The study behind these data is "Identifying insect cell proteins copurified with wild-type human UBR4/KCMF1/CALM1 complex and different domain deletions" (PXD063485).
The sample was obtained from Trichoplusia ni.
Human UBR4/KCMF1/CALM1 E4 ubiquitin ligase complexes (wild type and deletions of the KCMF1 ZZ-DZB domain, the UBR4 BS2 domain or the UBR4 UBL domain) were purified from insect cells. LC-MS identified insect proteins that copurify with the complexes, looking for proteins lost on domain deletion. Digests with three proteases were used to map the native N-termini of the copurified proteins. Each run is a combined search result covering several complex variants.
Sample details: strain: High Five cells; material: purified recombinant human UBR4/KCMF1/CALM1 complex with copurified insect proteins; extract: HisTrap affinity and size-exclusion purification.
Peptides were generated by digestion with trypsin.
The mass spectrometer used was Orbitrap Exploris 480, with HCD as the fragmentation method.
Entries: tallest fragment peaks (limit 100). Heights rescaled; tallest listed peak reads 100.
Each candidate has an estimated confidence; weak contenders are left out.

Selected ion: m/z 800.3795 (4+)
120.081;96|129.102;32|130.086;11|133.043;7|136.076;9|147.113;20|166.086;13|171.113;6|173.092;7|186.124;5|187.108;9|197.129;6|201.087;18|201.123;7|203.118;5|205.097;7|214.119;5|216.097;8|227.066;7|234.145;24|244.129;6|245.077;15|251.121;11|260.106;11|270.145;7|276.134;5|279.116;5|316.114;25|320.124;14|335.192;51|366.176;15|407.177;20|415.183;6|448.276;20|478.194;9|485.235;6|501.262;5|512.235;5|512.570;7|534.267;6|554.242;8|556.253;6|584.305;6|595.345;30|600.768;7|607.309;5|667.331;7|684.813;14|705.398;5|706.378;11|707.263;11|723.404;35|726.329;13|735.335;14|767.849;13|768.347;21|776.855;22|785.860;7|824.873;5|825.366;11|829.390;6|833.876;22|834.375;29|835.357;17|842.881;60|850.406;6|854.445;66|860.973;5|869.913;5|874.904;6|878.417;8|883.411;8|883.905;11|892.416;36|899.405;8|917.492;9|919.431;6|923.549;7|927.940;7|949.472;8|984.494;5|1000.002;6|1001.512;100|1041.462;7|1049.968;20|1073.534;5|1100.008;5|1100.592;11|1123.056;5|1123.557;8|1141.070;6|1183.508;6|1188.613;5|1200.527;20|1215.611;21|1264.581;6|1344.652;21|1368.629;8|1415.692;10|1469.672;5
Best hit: FGDSANDKPGPNPATTNVAEDVFMQFITSK
Match probability: 0.99
Mods: none
Calculated monoisotopic mass: 3197.4975 Da
Mass error: -2.7 ppm
Explained intensity: 82%
Protein: Eukaryotic translation initiation factor 3 subunit G (LOC113494963, A0A7E5VLY5)
Species: Trichoplusia ni
Order taken from the database: F1-G2, S4-A5, N6-D7, P9-N12, P13-A14
Assigned peaks: 147.113 -> y1, 234.145 -> y2, 335.192 -> y3, 448.276 -> y4, 595.345 -> y5, 723.404 -> y6, 854.445 -> y7, 1001.512 -> y8, 501.262 -> y8^2, 1215.611 -> y10, 1344.652 -> y11, 1415.692 -> y12, 1000.002 -> y18^2, 205.097 -> b2, 320.124 -> b3, 478.194 -> b5, 707.263 -> b7, 835.357 -> b8, 1200.527 -> b12, 600.768 -> b12^2, 1368.629 -> b14, 684.813 -> b14^2, 1469.672 -> b15, 735.335 -> b15^2, 785.860 -> b16^2, 842.881 -> b17^2, 892.416 -> b18^2, 927.940 -> b19^2, 1049.968 -> b21^2, 129.102 -> y1-H2O, 130.086 -> y1-NH3, 705.398 -> y6-H2O, 706.378 -> y6-NH3, 984.494 -> y8-NH3, 1183.508 -> b12-NH3, 726.329 -> b15-H2O^2, 776.855 -> b16-H2O^2, 833.876 -> b17-H2O^2, 834.375 -> b17-NH3^2, 883.411 -> b18-H2O^2, 883.905 -> b18-NH3^2, 1041.462 -> b21-NH3^2, 171.113 -> VA internal, 173.092 -> AT internal, 186.124 -> NV-CO internal, 201.087 -> AE internal, 214.119 -> NV internal, 216.097 -> TN internal, 227.066 -> ED-H2O internal, 244.129 -> DK internal, 245.077 -> ED internal, 251.121 -> FM-CO internal, 260.106 -> MQ internal, 270.145 -> PAT internal, 276.134 -> QF internal, 279.116 -> FM internal, 316.114 -> AED internal, 366.176 -> PGPN internal, 407.177 -> FMQ internal, 415.183 -> VAED internal, 485.235 -> PATTN internal, 534.267 -> PGPNPA internal, 554.242 -> FMQF internal, 584.305 -> PATTNV internal, 120.081 -> F immonium